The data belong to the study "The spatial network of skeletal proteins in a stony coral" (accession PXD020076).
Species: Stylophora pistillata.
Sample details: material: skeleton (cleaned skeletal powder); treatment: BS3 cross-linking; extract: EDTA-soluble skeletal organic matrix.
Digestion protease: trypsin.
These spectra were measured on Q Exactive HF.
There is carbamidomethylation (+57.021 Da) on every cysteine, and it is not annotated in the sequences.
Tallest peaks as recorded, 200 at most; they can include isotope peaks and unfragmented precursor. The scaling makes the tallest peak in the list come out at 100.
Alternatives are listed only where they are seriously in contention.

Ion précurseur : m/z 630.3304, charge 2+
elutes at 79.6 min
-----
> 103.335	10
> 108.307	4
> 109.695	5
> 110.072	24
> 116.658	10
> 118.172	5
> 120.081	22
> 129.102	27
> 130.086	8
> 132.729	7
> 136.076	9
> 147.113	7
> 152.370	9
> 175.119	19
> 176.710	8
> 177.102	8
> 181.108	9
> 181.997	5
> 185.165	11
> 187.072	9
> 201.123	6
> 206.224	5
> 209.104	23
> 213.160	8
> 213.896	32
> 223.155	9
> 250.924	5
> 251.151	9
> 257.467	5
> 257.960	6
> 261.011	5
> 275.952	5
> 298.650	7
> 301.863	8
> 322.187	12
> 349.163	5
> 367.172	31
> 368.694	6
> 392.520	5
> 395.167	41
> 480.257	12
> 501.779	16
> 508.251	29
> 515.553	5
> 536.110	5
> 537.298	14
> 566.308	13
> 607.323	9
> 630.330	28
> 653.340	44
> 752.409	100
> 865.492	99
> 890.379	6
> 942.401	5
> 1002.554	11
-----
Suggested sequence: ADAHLVSPFFR - 99%
PTMs: none | Elemental formula: C59H86N16O15 | Matched intensity: 71% | Bonds covered: 8 of 10 | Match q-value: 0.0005 | From protein: MAM and LDL-receptor class A domain-containing protein 1 (MALRD1, A0A2B4S394) | Residues: 6327-6337 | Taxon: Stylophora pistillata
Assigned peaks: 110.072 imm(H), 120.081 imm(F), 175.119 y1+, 181.108 internal AH-CO, 185.165 internal LV-CO, 187.072 b2+, 209.104 internal AH, 213.160 internal LV, 223.155 internal HL-CO, 251.151 internal HL, 322.187 y2+, 367.172 a4+, 395.167 b4+, 480.257 a5+, 501.779 y8++, 508.251 b5+, 537.298 y9++, 566.308 y4+, 607.323 b6+, 630.330 parent++, 653.340 y5+, 752.409 y6+, 865.492 y7+, 1002.554 y8+